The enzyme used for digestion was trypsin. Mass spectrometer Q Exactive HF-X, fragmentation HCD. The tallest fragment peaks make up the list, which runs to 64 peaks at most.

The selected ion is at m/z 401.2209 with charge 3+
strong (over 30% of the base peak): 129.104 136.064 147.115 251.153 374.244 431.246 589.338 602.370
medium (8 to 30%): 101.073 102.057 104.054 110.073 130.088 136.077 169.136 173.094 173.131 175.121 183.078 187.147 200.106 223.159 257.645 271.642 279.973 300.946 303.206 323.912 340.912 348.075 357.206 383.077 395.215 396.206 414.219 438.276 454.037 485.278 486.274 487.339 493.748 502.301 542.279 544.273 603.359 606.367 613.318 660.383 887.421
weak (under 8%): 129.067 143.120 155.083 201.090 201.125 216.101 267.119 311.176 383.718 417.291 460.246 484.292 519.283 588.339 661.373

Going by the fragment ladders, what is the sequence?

The precursor ion at m/z 401.2209 carries charge 3+, so its neutral mass is 1200.641 Da.

y ladder (C-terminus first), start = water + proton (19.018):
y1 147.115: +128.097 = K
y ion 303.206: +156.091 = a gap consistent with R, or G + V
y ion 374.244: +71.038 = A
y ion 502.301: +128.057 = Q
y ion 589.338: +87.037 = S
From the end of the y ladder to the whole peptide (MH+): 612.31 = a gap that this step does not resolve

Reading from the N-terminal end, the b series starts at a proton (1.007):
b2 251.153: +250.146 = a gap consistent with H + L/I
b3 414.219: +163.066 = Y
b4 542.279: +128.060 = Q
b5 613.318: +71.039 = A

From these steps alone: [250.146]YQASQA[156.091]K.

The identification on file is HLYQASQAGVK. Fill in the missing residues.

The gap of 250.146 is HL, calculated 250.143.
The gap of 156.091 is GV, calculated 156.090.
Calculated mass 1200.625 Da; observed 1200.641 Da.

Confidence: confident, 99%
Ion assignments: 147.115 [y1], 303.206 [y3], 374.244 [y4], 502.301 [y5], 589.338 [y6], 251.153 [b2], 414.219 [b3], 542.279 [b4], 271.642 [b4^2], 613.318 [b5], 129.104 [y1-18], 130.088 [y1-17], 485.278 [y5-17], 396.206 [b3-18], 223.159 [a2], 395.215 [p-18^3], 101.073 [imm(Q)], 110.073 [imm(H)], 136.077 [imm(Y)]